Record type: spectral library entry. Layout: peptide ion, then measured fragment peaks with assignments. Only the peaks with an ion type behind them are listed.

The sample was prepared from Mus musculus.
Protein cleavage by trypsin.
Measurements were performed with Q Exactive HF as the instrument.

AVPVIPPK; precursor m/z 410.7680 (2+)
143.118[10000][a(2)] 341.218[7319][y(3)] 70.066[2412][Imm-P] 650.424[1649][y(6)]
244.166[1450][y(2)] 86.097[1191][Imm-L/I] 454.302[1092][y(4)] 169.134[999][int VP-CO]
197.129[990][int VP] 147.113[693][y(1)] 84.081[508][Imm-K-NH3] 129.102[506][y(1)-H2O]
72.081[492][Imm-V] 310.213[475][int PVI] 407.266[465][int PVIP] 211.144[383][int IP]
130.086[365][y(1)-NH3] 183.150[291][int IP-CO] 226.155[253][y(2)-H2O] 480.320[244][b(5)]
367.235[225][b(4)] 553.377[196][y(5)]
Match confidence: 99%

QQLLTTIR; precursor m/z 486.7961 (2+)
86.097[10000][Imm-L/I] 490.298[5347][y(4)] 716.467[5181][y(6)] 603.382[3679][y(5)]
175.119[2937][y(1)] 240.097[2717][b(2)-NH3] 239.114[2544][b(2)-H2O] 389.250[1522][y(3)]
353.183[1273][b(3)-NH3] 84.045[990][Imm-Q-NH3] 101.072[865][a(1)] 352.200[721][b(3)-H2O]
215.140[687][int LT] 158.092[606][y(1)-NH3] 271.177[559][y(2)-NH3]
Match confidence: 99%

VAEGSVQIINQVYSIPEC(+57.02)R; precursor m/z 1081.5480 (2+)
561.245[10000][y(4)] 1378.678[5586][y(11)] 1265.593[4543][y(10)] 924.424[3525][y(7)]
1619.820[2844][y(13)] 1491.760[2654][y(12)] 335.149[2255][y(2)] 761.361[2197][y(6)]
1023.491[1799][y(8)] 1151.548[1212][y(9)] 544.217[1091][y(4)-NH3] 674.328[946][y(5)]
671.337[616][b(7)] 784.421[602][b(8)] 426.198[562][b(5)-H2O] 1248.571[471][y(10)-NH3]
766.408[460][b(8)-H2O] 1602.799[448][y(13)-NH3] 258.109[442][int AEG] 175.119[433][y(1)]
1134.528[378][y(9)-NH3] 1361.660[374][y(11)-NH3] 653.320[347][b(7)-H2O] 444.208[345][b(5)]
1601.796[345][y(13)-H2O] 228.134[330][int VQ] 525.272[320][b(6)-H2O] 318.125[246][y(2)-NH3]
372.188[233][int GSVQ] 341.219[233][int VQI]
Match confidence: 99%

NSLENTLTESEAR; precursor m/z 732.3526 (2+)
1020.499[10000][y(9)] 692.319[9225][y(6)] 805.406[4292][y(7)] 202.082[3226][b(2)]
246.156[2838][y(2)] 1149.527[2403][y(10)] 1262.613[1972][y(11)] 315.164[1958][b(3)]
297.155[1674][b(3)-H2O] 906.448[1484][y(8)] 175.119[1460][y(1)] 462.233[1207][y(4)]
591.283[1119][y(5)]
Match confidence: 99%